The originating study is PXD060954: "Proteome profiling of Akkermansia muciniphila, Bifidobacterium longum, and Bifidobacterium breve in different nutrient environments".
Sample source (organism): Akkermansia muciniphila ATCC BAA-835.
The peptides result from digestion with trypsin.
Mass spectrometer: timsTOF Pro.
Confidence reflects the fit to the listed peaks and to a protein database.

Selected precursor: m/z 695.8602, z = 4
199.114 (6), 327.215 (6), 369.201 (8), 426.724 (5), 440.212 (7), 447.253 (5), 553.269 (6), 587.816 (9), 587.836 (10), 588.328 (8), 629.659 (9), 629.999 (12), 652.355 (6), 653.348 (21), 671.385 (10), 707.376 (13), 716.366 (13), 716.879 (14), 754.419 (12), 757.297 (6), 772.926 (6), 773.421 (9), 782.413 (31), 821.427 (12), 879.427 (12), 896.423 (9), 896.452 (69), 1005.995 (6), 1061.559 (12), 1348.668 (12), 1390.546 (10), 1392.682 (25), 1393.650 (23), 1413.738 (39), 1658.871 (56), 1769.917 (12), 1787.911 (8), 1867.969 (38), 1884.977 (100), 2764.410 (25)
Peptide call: AVRPTEQNPEGGIQEIN(-17.03)GPIHISNVK
Estimated confidence: 35%
Measured neutral mass: 2779.412 Da
Fragment ions:
ion	m/z
b3	327.215
b8-NH3++	440.212
y4	447.253
b10-NH3++	553.269
y11++	587.836
y12++	652.355
y13-H2O++	707.376
a7	754.419
y14++	772.926
y14++ 13C	773.421
b7	782.413
y16-NH3++	821.427
b8-NH3	879.427
b8	896.452
y10	1061.559
y13-H2O	1413.738
y16	1658.871
y17-H2O	1769.917
y17	1787.911
y18-NH3	1867.969
y18	1884.977